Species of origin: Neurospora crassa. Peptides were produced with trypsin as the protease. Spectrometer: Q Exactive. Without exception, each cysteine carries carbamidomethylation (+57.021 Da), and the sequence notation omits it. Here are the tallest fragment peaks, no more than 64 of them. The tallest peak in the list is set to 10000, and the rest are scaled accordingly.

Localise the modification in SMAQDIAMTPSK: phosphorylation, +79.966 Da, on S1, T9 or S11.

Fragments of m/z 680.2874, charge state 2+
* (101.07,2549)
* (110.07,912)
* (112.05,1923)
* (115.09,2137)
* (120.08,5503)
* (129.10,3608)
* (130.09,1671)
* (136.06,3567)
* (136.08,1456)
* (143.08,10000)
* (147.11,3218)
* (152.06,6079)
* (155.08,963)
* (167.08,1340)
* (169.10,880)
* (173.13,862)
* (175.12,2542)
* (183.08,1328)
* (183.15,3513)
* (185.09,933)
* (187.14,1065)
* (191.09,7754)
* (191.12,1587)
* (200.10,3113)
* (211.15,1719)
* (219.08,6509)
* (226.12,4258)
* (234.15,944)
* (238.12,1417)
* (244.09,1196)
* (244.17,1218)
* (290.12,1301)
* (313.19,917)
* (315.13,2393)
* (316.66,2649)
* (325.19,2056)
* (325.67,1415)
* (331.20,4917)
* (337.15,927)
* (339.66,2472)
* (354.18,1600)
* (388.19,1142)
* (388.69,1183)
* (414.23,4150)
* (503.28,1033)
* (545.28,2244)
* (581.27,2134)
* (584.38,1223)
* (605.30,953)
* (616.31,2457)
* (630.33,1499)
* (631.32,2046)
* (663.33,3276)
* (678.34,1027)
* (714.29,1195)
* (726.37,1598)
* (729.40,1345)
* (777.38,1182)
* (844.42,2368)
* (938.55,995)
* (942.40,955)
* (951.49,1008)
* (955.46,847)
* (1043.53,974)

Position of the modification: T9. Written out: SMAQDIAMT(ph)PSK. On the basis of y2 at 234.15 and y3 at 331.20, the site that fits is T9, not S11. It is T9, and not S1, that fits b2 at 219.08, b3 at 290.12 and y6 at 714.29.

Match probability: 0.99
Fragment annotation: 101.07 -> immonium Q, 129.10 -> y1-H2O, 130.09 -> y1-NH3, 147.11 -> y1, 191.09 -> a2, 219.08 -> b2, 234.15 -> y2, 290.12 -> b3, 313.19 -> y3-H2O, 315.13 -> internal AQD, 331.20 -> y3, 414.23 -> y4-H3PO4, 545.28 -> y5-H3PO4, 616.31 -> y6-H3PO4, 714.29 -> y6, 729.40 -> y7-H3PO4, 844.42 -> y8-H3PO4, 942.40 -> y8, 1043.53 -> y10-H3PO4